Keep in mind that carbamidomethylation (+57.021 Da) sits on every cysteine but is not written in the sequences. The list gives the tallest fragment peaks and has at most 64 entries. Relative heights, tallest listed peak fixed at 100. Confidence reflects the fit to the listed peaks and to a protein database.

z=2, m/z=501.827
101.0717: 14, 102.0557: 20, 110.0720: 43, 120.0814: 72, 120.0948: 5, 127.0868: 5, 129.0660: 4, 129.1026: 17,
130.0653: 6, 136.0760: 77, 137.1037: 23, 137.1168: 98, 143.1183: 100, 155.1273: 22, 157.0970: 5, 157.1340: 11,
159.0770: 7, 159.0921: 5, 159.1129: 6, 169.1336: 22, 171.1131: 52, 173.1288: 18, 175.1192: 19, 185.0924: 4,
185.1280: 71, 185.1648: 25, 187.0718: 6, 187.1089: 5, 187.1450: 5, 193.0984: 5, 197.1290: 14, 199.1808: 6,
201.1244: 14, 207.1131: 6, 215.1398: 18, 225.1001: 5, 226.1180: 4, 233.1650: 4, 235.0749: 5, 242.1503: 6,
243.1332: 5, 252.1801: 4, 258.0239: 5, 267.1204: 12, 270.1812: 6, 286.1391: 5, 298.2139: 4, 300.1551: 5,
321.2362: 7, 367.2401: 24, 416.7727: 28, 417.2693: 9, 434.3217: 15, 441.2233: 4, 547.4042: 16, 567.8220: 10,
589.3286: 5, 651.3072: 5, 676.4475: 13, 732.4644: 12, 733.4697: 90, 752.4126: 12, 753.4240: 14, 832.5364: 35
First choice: GLVGEIIK[+8.0142]R[+10.0083], secure, 99%
Mods: a heavy SILAC label on K8 and a heavy SILAC label on R9 | Chemical formula: C32[13C]12H81N7[15N]6O12 | Theoretical neutral mass: 1001.6352 Da | Bond coverage: 7 of 8 | Precursor neutral mass: 1001.639 Da
Ion assignments:
101.0717: 14 [unknown], 102.0557: 20 [immonium E], 110.0720: 43 [unknown], 120.0814: 72 [unknown], 120.0948: 5 [unknown], 127.0868: 5 [unknown], 129.0660: 4 [unknown], 129.1026: 17 [unknown],
130.0653: 6 [unknown], 136.0760: 77 [unknown], 137.1037: 23 [unknown], 137.1168: 98 [unknown], 143.1183: 100 [a2], 155.1273: 22 [unknown], 157.0970: 5 [unknown], 157.1340: 11 [unknown],
159.0770: 7 [unknown], 159.0921: 5 [unknown], 159.1129: 6 [unknown], 169.1336: 22 [unknown], 171.1131: 52 [b2], 173.1288: 18 [unknown], 175.1192: 19 [unknown], 185.0924: 4 [unknown],
185.1280: 71 [y1], 185.1648: 25 [unknown], 187.0718: 6 [unknown], 187.1089: 5 [unknown], 187.1450: 5 [unknown], 193.0984: 5 [unknown], 197.1290: 14 [unknown], 199.1808: 6 [unknown],
201.1244: 14 [unknown], 207.1131: 6 [unknown], 215.1398: 18 [unknown], 225.1001: 5 [unknown], 226.1180: 4 [unknown], 233.1650: 4 [unknown], 235.0749: 5 [unknown], 242.1503: 6 [unknown],
243.1332: 5 [unknown], 252.1801: 4 [unknown], 258.0239: 5 [unknown], 267.1204: 12 [unknown], 270.1812: 6 [b3], 286.1391: 5 [int(VGE)], 298.2139: 4 [unknown], 300.1551: 5 [int(GEI)],
321.2362: 7 [y2], 367.2401: 24 [y6++], 416.7727: 28 [y7++], 417.2693: 9 [unknown], 434.3217: 15 [y3], 441.2233: 4 [unknown], 547.4042: 16 [y4], 567.8220: 10 [unknown],
589.3286: 5 [unknown], 651.3072: 5 [unknown], 676.4475: 13 [y5], 732.4644: 12 [unknown], 733.4697: 90 [y6], 752.4126: 12 [unknown], 753.4240: 14 [unknown], 832.5364: 35 [y7]

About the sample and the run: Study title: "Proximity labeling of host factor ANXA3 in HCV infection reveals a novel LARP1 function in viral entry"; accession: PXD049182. Recorded for this sample: organism: Homo sapiens; hepatitis C virus; strain: Huh7.5; material: cell lysate streptavidin pull-down; extract: biotinylated proteins, streptavidin enrichment, in-gel trypsin digest. The protein sample was treated with trypsin for digestion. The instrument in this experiment was Q Exactive; ions were fragmented by HCD.